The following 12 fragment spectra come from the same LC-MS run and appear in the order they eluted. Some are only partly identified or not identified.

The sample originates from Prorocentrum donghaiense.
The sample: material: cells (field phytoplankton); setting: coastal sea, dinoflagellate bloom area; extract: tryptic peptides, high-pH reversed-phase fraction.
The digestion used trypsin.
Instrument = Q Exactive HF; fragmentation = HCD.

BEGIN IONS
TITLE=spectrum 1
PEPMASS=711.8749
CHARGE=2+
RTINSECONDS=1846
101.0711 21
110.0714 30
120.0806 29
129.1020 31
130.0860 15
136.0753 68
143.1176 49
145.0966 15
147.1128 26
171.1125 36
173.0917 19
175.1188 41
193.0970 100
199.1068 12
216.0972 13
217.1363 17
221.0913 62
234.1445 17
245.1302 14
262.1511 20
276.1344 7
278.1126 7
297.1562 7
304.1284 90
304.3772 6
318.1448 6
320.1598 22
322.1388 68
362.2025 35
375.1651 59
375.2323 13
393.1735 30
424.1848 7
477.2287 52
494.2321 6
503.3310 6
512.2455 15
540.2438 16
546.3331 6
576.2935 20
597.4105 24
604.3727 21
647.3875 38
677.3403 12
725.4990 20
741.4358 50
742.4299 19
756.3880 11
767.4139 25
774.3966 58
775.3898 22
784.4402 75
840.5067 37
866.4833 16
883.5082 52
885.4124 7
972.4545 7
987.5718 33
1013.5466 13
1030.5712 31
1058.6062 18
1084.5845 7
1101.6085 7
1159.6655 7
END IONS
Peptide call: GYTAFVHTK(carb)LSR
Conf.: 0.90
Fragment annotation: [(175.1188, "y1"), (262.1511, "y2"), (375.2323, "y3"), (546.3331, "y4"), (647.3875, "y5"), (784.4402, "y6"), (883.5082, "y7"), (1030.5712, "y8"), (1101.6085, "y9"), (221.0913, "b2"), (322.1388, "b3"), (393.1735, "b4"), (540.2438, "b5"), (767.4139, "y6-NH3"), (866.4833, "y7-NH3"), (1013.5466, "y8-NH3"), (1084.5845, "y9-NH3"), (304.1284, "b3-H2O"), (375.1651, "b4-H2O"), (193.0970, "a2"), (512.2455, "a5"), (145.0966, "int(TA-CO)"), (173.0917, "int(TA)"), (320.1598, "int(TAF)"), (110.0714, "immonium H"), (120.0806, "immonium F"), (136.0753, "immonium Y")]

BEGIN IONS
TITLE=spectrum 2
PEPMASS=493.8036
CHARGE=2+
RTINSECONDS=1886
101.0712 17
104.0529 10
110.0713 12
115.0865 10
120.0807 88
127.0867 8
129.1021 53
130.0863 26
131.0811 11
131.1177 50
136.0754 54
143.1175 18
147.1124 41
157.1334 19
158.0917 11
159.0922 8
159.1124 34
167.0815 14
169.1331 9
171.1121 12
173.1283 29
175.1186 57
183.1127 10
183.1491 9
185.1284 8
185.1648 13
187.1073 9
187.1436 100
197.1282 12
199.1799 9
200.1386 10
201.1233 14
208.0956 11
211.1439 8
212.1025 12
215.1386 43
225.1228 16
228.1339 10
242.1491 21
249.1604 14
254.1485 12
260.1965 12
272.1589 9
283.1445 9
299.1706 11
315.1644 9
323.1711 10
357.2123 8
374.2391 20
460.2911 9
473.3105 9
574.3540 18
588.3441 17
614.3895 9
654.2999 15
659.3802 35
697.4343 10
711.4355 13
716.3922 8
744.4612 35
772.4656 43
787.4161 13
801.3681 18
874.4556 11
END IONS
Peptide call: LTLAQLTAR
Conf.: 0.75
Fragment annotation: [(175.1186, "y1"), (460.2911, "y4"), (588.3441, "y5"), (659.3802, "y6"), (772.4656, "y7"), (215.1386, "b2"), (158.0917, "y1-NH3"), (197.1282, "b2-H2O"), (187.1436, "a2"), (101.0712, "immonium Q")]

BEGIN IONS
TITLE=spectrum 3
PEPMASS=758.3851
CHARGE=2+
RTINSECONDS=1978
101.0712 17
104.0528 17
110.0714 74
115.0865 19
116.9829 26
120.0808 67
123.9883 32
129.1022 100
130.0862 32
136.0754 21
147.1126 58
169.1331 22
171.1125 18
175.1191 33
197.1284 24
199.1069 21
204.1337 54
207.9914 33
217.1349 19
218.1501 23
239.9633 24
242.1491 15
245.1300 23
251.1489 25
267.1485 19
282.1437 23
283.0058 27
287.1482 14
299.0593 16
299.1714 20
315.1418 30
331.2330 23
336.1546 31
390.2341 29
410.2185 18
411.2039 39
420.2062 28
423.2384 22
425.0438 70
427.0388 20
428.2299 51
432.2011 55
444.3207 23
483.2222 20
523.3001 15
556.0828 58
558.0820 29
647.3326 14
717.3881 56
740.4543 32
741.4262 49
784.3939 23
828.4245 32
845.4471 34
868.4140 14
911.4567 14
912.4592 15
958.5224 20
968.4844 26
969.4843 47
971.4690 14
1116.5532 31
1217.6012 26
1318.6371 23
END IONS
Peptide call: FFHLWHQVSEGK at M+1
Conf.: 0.99
Fragment annotation: [(147.1126, "y1"), (204.1337, "y2"), (420.2062, "y4"), (647.3326, "y6"), (784.3939, "y7"), (432.2011, "b3"), (868.4140, "b6"), (129.1022, "y1-H2O"), (130.0862, "y1-NH3"), (267.1485, "a2"), (101.0712, "immonium Q"), (110.0714, "immonium H"), (120.0808, "immonium F")]

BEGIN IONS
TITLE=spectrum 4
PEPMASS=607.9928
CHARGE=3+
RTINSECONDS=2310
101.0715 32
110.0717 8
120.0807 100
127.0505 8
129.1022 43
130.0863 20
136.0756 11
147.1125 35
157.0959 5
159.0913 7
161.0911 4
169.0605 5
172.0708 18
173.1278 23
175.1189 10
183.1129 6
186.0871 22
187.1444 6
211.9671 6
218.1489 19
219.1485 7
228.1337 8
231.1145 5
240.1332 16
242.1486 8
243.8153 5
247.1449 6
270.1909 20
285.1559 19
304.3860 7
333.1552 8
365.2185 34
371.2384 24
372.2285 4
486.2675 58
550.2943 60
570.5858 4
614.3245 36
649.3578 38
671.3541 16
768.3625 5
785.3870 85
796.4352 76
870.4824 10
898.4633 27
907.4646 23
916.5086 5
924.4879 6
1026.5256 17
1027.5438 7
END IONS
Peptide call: RLTN(deam)QGNLQFVGQFAK
Conf.: 0.95
Fragment annotation: [(147.1125, "y1"), (218.1489, "y2"), (365.2185, "y3"), (183.1129, "y3(2+)"), (247.1449, "y4(2+)"), (550.2943, "y5"), (649.3578, "y6"), (796.4352, "y7"), (924.4879, "y8"), (270.1909, "b2"), (371.2384, "b3"), (486.2675, "b4"), (614.3245, "b5"), (671.3541, "b6"), (785.3870, "b7"), (898.4633, "b8"), (1026.5256, "b9"), (129.1022, "y1-H2O"), (130.0863, "y1-NH3"), (907.4646, "y8-NH3"), (768.3625, "b7-NH3"), (157.0959, "int(VG)"), (172.0708, "int(GN)"), (186.0871, "int(QG)"), (228.1337, "int(NL)"), (242.1486, "int(LQ)"), (285.1559, "int(GNL)"), (333.1552, "int(GQF)"), (101.0715, "immonium Q"), (120.0807, "immonium F")]

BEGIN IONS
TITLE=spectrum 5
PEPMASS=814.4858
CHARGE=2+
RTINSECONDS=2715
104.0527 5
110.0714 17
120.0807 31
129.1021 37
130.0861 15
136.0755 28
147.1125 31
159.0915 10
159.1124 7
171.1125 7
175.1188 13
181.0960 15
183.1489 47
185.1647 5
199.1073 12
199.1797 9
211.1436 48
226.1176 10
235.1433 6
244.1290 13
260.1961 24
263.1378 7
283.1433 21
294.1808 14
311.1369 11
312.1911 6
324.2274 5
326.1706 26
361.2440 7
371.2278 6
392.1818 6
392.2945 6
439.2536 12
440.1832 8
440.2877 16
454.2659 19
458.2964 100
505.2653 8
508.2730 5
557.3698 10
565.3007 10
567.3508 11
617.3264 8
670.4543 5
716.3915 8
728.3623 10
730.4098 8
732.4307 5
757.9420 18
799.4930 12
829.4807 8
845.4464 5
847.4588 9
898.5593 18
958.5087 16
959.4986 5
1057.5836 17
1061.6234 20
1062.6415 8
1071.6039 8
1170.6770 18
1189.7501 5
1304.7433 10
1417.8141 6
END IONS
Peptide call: no confident match

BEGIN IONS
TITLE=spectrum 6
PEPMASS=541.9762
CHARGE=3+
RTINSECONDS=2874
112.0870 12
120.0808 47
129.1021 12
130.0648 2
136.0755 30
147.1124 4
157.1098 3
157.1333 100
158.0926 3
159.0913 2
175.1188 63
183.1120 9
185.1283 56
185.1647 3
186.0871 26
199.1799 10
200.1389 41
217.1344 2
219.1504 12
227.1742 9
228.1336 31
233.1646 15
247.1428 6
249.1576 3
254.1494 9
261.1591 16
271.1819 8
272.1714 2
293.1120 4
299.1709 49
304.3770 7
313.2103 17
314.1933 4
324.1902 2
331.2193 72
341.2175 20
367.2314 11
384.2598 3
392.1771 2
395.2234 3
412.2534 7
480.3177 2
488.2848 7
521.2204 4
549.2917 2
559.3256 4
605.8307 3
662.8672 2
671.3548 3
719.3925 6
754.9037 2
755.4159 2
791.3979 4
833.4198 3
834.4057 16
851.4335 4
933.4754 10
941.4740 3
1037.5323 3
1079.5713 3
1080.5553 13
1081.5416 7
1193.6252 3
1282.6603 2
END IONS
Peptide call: LANLLFVYELDRR at M+2
Conf.: 0.99
Fragment annotation: [(175.1188, "y1"), (331.2193, "y2"), (559.3256, "y4"), (851.4335, "y6"), (549.2917, "y8(2+)"), (605.8307, "y9(2+)"), (719.3925, "y11(2+)"), (754.9037, "y12(2+)"), (185.1283, "b2"), (299.1709, "b3"), (412.2534, "b4"), (157.1098, "y1-H2O"), (158.0926, "y1-NH3"), (313.2103, "y2-H2O"), (314.1933, "y2-NH3"), (833.4198, "y6-H2O"), (834.4057, "y6-NH3"), (933.4754, "y7-NH3"), (1079.5713, "y8-H2O"), (1080.5553, "y8-NH3"), (1193.6252, "y9-NH3"), (395.2234, "b4-NH3"), (157.1333, "a2"), (384.2598, "a4"), (186.0871, "int(AN)"), (199.1799, "int(LL-CO)"), (200.1389, "int(NL-CO)"), (219.1504, "int(FV-CO)"), (227.1742, "int(LL)"), (228.1336, "int(NL)"), (233.1646, "int(LF-CO)"), (247.1428, "int(FV)"), (261.1591, "int(LF)"), (293.1120, "int(YE)"), (341.2175, "int(NLL)"), (392.1771, "int(VYE)"), (488.2848, "int(NLLF)"), (521.2204, "int(YELD)"), (112.0870, "immonium R-NH3"), (120.0808, "immonium F"), (136.0755, "immonium Y")]

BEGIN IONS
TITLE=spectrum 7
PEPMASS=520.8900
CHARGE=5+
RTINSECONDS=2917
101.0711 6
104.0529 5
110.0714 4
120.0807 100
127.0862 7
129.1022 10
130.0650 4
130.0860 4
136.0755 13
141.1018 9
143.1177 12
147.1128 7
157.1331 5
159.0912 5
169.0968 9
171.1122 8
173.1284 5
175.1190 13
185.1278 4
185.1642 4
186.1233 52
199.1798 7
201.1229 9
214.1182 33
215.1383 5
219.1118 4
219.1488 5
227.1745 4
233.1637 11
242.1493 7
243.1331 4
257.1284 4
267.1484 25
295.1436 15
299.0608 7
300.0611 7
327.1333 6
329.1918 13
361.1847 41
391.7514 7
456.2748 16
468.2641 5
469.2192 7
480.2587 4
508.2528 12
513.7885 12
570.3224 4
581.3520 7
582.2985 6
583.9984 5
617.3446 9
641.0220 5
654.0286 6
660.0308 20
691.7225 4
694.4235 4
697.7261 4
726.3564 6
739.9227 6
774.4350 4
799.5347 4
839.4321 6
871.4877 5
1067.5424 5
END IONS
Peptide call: NVFFIGATNRPELLDEALLRPGR at M+2
Conf.: 0.98
Fragment annotation: [(175.1190, "y1"), (329.1918, "y3"), (391.7514, "y7(2+)"), (456.2748, "y8(2+)"), (513.7885, "y9(2+)"), (570.3224, "y10(2+)"), (739.9227, "y13(2+)"), (617.3446, "y16(3+)"), (641.0220, "y17(3+)"), (660.0308, "y18(3+)"), (697.7261, "y19(3+)"), (214.1182, "b2"), (361.1847, "b3"), (508.2528, "b4"), (468.2641, "y4-NH3"), (581.3520, "y5-NH3"), (694.4235, "y6-NH3"), (186.1233, "a2"), (480.2587, "a4"), (143.1177, "int(IG-CO)"), (157.1331, "int(AL-CO)"), (171.1122, "int(IG)"), (185.1278, "int(AL)"), (199.1798, "int(LL-CO)"), (215.1383, "int(EL-CO)"), (227.1745, "int(LL)"), (242.1493, "int(IGA)"), (243.1331, "int(EL)"), (267.1484, "int(FF-CO)"), (295.1436, "int(FF)"), (120.0807, "immonium F")]

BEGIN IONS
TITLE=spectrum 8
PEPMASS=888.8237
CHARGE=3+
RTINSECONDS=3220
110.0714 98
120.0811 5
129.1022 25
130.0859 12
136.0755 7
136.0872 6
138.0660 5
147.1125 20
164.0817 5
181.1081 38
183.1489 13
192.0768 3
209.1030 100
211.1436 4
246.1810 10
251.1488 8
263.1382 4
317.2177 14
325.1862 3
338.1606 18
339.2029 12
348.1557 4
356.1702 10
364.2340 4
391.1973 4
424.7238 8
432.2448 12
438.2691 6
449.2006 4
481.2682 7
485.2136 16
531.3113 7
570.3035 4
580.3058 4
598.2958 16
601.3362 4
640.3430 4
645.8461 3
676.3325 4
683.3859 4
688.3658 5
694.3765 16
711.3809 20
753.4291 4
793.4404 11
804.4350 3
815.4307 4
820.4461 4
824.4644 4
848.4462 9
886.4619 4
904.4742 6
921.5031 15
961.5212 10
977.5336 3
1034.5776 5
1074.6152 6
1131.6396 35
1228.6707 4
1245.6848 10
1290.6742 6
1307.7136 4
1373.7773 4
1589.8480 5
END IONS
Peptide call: HAFEIIHLLTDKNPIQVYVDAVK at M+1
Conf.: 0.99
Fragment annotation: [(147.1125, "y1"), (246.1810, "y2"), (317.2177, "y3"), (432.2448, "y4"), (531.3113, "y5"), (694.3765, "y6"), (793.4404, "y7"), (921.5031, "y8"), (1034.5776, "y9"), (1131.6396, "y10"), (1245.6848, "y11"), (1373.7773, "y12"), (1589.8480, "y14"), (209.1030, "b2"), (356.1702, "b3"), (485.2136, "b4"), (598.2958, "b5"), (711.3809, "b6"), (848.4462, "b7"), (424.7238, "b7(2+)"), (961.5212, "b8"), (481.2682, "b8(2+)"), (1074.6152, "b9"), (1290.6742, "b11"), (645.8461, "b11(2+)"), (815.4307, "b14(2+)"), (129.1022, "y1-H2O"), (130.0859, "y1-NH3"), (904.4742, "y8-NH3"), (1228.6707, "y11-NH3"), (338.1606, "b3-H2O"), (181.1081, "a2"), (570.3035, "a5"), (683.3859, "a6"), (820.4461, "a7"), (183.1489, "int(PI-CO)"), (211.1436, "int(PI)"), (251.1488, "int(IH)"), (263.1382, "int(VY)"), (325.1862, "int(NPI)"), (339.2029, "int(PIQ)"), (348.1557, "int(AFE)"), (364.2340, "int(IIH)"), (391.1973, "int(QVY)"), (438.2691, "int(PIQV)"), (449.2006, "int(YVDA)"), (601.3362, "int(PIQVY)"), (110.0714, "immonium H"), (120.0811, "immonium F"), (136.0755, "immonium Y")]

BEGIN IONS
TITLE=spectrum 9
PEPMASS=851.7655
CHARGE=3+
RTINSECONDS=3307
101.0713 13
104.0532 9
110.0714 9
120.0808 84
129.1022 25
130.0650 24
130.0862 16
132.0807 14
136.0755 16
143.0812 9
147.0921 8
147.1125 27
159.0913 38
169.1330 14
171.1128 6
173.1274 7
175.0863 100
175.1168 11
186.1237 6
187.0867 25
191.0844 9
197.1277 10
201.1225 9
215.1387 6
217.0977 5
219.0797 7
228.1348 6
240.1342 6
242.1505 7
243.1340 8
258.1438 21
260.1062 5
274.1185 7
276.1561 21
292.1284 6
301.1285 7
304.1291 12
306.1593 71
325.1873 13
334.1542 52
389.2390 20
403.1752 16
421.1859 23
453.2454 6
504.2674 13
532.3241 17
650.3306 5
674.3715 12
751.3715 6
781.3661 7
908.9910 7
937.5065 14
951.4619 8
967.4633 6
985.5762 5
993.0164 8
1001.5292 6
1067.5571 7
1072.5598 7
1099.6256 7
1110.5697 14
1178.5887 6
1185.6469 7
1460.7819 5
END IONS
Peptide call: no confident match

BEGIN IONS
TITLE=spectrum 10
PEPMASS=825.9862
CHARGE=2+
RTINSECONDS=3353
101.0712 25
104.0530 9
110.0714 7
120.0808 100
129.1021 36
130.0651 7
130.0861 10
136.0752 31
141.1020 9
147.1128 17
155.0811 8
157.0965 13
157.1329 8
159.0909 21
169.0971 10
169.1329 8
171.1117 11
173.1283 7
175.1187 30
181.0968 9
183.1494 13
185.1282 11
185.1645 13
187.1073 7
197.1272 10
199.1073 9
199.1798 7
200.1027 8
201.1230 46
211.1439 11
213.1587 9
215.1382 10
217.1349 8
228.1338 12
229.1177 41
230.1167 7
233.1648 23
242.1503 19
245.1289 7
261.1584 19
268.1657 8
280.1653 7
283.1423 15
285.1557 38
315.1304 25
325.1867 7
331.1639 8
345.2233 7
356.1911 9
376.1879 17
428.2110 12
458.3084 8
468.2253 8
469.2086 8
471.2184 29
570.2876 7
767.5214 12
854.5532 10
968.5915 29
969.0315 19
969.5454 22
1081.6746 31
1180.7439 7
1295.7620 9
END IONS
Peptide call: (carb)-LQADVLNSPLVLVAR
Conf.: 0.90
Fragment annotation: [(175.1187, "y1"), (345.2233, "y3"), (458.3084, "y4"), (767.5214, "y7"), (854.5532, "y8"), (968.5915, "y9"), (1081.6746, "y10"), (1180.7439, "y11"), (1295.7620, "y12"), (157.0965, "b1"), (285.1557, "b2"), (356.1911, "b3"), (471.2184, "b4"), (570.2876, "b5"), (129.1021, "a1"), (315.1304, "int(QAD)"), (101.0712, "immonium Q")]

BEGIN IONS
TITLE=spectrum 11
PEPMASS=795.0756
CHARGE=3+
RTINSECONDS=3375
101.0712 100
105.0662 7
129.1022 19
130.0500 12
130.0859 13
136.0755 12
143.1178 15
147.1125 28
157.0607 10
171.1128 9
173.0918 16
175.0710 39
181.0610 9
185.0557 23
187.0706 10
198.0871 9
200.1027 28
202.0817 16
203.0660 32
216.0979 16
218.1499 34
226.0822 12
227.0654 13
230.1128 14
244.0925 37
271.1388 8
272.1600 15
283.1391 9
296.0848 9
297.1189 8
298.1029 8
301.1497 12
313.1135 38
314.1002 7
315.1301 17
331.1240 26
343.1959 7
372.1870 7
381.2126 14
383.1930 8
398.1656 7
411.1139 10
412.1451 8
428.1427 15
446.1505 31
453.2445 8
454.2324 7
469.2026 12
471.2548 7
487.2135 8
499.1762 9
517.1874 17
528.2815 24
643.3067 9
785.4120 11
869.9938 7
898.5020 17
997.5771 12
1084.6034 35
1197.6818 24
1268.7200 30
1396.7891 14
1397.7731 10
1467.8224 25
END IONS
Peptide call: DSQEAQTAVAQ(deam)ALAVLKEFYAK at M+1
Conf.: 0.40
Not ruled out: DSQEAQ(deam)TAVAQALAVLKEFYAK at M+1, 0.35; DSQEAQTAVAQALAVLKEFYAK at M+2, 0.10
A deamidated peptide is hard to tell from a heavier isotope of the unmodified one.
Fragment annotation under the best match: [(147.1125, "y1"), (218.1499, "y2"), (381.2126, "y3"), (528.2815, "y4"), (785.4120, "y6"), (898.5020, "y7"), (997.5771, "y8"), (203.0660, "b2"), (331.1240, "b3"), (129.1022, "y1-H2O"), (130.0859, "y1-NH3"), (185.0557, "b2-H2O"), (313.1135, "b3-H2O"), (314.1002, "b3-NH3"), (175.0710, "a2"), (272.1600, "int(TAV)"), (283.1391, "int(AQT-H2O)"), (301.1497, "int(AQT)"), (343.1959, "int(TAVA)"), (372.1870, "int(AQTA)"), (101.0712, "immonium Q"), (136.0755, "immonium Y")]

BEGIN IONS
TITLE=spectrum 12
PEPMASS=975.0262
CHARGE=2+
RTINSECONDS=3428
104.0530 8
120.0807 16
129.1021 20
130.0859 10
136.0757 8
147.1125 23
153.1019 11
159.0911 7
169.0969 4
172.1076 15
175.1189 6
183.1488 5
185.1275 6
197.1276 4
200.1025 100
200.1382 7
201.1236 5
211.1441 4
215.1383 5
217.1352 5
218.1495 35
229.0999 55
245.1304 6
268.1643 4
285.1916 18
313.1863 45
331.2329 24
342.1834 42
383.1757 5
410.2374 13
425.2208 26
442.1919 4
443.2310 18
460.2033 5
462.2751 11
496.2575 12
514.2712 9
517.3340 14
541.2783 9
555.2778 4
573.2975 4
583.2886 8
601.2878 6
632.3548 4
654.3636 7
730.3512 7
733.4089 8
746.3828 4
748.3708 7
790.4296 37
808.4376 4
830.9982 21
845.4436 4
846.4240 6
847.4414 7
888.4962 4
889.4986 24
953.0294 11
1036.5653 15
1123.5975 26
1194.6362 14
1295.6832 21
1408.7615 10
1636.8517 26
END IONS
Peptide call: (carb)-GVIPMLTASFVGTDSVIAK
Conf.: 0.90
Fragment annotation: [(147.1125, "y1"), (218.1495, "y2"), (331.2329, "y3"), (517.3340, "y5"), (632.3548, "y6"), (733.4089, "y7"), (790.4296, "y8"), (889.4986, "y9"), (1036.5653, "y10"), (1123.5975, "y11"), (1194.6362, "y12"), (1295.6832, "y13"), (1408.7615, "y14"), (1636.8517, "y16"), (200.1025, "b2"), (313.1863, "b3"), (410.2374, "b4"), (541.2783, "b5"), (654.3636, "b6"), (129.1021, "y1-H2O"), (130.0859, "y1-NH3"), (200.1382, "y2-H2O"), (201.1236, "y2-NH3"), (808.4376, "b8-H2O"), (172.1076, "a2"), (285.1916, "a3"), (183.1488, "int(IP-CO)"), (185.1275, "int(IA)"), (197.1276, "int(LT-H2O)"), (211.1441, "int(IP)"), (215.1383, "int(LT)"), (217.1352, "int(ML-CO)"), (229.0999, "int(PM)"), (245.1304, "int(ML)"), (342.1834, "int(IPM)"), (443.2310, "int(PMLT)"), (514.2712, "int(PMLTA)"), (104.0530, "immonium M"), (120.0807, "immonium F")]